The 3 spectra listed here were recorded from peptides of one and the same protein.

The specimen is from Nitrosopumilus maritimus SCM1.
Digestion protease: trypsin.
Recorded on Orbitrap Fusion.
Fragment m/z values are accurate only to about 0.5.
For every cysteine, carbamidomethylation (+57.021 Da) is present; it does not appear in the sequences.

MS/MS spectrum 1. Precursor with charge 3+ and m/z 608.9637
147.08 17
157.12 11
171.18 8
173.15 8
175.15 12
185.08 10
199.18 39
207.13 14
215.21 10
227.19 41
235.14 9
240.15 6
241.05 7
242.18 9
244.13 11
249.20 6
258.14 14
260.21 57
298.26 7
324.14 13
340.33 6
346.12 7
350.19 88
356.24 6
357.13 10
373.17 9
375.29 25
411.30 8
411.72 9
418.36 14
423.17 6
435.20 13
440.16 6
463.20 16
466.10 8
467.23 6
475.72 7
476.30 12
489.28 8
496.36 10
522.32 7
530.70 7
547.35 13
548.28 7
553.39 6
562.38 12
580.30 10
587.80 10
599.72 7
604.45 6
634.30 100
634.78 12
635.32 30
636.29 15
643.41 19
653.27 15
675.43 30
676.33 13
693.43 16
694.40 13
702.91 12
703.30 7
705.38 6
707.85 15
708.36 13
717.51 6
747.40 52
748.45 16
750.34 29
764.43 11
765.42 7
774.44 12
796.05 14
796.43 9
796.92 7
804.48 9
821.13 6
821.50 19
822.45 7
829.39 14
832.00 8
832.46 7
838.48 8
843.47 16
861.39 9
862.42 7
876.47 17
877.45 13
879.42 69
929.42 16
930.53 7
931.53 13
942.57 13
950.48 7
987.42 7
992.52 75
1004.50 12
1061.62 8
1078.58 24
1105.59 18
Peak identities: 175.15 y1; 418.36 y3; 547.35 y4; 634.30 y5; 747.40 y6; 876.47 y7; 1004.50 y8; 580.30 b5; 693.43 b6; 821.50 b7; 411.30 b7²⁺; 1078.58 b9; 157.12 y1-H2O; 675.43 b6-H2O; 931.53 b8-H2O; 173.15 a2; 676.33 b6-H2O M+1; 748.45 y6 M+1; 822.45 b7 M+1
Shortlist:
* EAIHEIQQEISENER - almost certain, 99%

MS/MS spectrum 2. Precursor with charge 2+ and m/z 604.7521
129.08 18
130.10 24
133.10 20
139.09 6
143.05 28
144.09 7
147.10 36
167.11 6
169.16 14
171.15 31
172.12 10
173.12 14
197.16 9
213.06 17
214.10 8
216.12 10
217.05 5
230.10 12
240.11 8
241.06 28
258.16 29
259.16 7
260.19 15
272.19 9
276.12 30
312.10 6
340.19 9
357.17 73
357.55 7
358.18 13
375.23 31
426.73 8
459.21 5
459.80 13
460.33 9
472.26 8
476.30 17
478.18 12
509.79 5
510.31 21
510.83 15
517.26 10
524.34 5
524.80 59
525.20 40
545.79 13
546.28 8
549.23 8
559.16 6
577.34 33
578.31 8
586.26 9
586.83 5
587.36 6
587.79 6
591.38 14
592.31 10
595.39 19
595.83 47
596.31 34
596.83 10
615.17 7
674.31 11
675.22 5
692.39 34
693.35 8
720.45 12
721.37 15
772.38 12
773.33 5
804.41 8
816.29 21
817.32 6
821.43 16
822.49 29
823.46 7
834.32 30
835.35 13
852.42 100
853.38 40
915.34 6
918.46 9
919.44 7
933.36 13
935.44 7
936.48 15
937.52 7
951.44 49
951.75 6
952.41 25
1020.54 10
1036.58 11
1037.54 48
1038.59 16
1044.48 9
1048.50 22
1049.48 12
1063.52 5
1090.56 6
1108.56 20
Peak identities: 147.10 y1; 276.12 y2; 375.23 y3; 577.34 y5; 692.39 y6; 852.42 y7; 426.73 y7²⁺; 951.44 y8; 476.30 y8²⁺; 1048.50 y9; 524.80 y9²⁺; 258.16 b2; 357.17 b3; 517.26 b4; 834.32 b7; 933.36 b8; 129.08 y1-H2O; 130.10 y1-NH3; 472.26 y4-H2O; 674.31 y6-H2O; 240.11 b2-H2O; 816.29 b7-H2O; 915.34 b8-H2O; 1044.48 b9-H2O; 133.10 a1; 230.10 a2; 595.83 p-H2O²⁺; 578.31 y5 M+1; 675.22 y6-H2O M+1; 693.35 y6 M+1; 853.38 y7 M+1; 1049.48 y9 M+1
Shortlist:
* CPVCDSDVEK - almost certain, 99%

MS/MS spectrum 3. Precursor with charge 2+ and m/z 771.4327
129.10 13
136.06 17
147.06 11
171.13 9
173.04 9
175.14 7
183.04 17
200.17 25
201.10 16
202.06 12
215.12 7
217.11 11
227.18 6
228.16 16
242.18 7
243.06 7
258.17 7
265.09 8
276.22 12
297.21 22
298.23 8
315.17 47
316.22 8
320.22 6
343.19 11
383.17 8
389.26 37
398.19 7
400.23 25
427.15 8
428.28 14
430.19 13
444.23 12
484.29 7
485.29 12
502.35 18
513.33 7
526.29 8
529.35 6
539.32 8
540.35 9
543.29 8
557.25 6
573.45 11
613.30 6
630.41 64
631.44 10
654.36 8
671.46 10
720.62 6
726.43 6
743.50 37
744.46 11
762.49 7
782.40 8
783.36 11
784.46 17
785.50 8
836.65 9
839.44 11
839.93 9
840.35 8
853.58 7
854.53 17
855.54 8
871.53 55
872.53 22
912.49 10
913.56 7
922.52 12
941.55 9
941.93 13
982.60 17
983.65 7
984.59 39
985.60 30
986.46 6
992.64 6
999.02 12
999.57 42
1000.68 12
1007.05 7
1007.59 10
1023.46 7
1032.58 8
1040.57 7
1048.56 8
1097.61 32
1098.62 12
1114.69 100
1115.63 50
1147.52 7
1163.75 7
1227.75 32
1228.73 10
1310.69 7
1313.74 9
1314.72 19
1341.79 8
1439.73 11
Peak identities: 147.06 y1; 276.22 y2; 389.26 y3; 502.35 y4; 573.45 y5; 630.41 y6; 743.50 y7; 871.53 y8; 999.57 y9; 1114.69 y10; 1227.75 y11; 1341.79 y12; 201.10 b2; 315.17 b3; 428.28 b4; 543.29 b5; 912.49 b8; 1040.57 b10; 129.10 y1-H2O; 258.17 y2-H2O; 484.29 y4-H2O; 485.29 y4-NH3; 613.30 y6-NH3; 726.43 y7-NH3; 853.58 y8-H2O; 854.53 y8-NH3; 982.60 y9-NH3; 1097.61 y10-NH3; 183.04 b2-H2O; 297.21 b3-H2O; 526.29 b5-NH3; 654.36 b6-NH3; 782.40 b7-NH3; 1023.46 b10-NH3; 400.23 a4; 941.55 a9; 671.46 b6 or y12²⁺; 762.49 p-H2O²⁺; 631.44 y6 M+1; 744.46 y7 M+1; 855.54 y8-NH3 M+1; 872.53 y8 M+1; 983.65 y9-NH3 M+1; 1000.68 y9 M+1; 1098.62 y10-NH3 M+1; 1115.63 y10 M+1; 1228.73 y11 M+1
Shortlist:
* LSNIDQQIGAILEK - almost certain, 99%

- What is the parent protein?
  SMC domain protein (Nmar_1245, A9A1G2).

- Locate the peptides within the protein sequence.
  EAIHEIQQEISENER (265-279), CPVCDSDVEK (342-351), LSNIDQQIGAILEK (485-498).

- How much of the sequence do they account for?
  The covered part amounts to 39 of 693 residues (6%).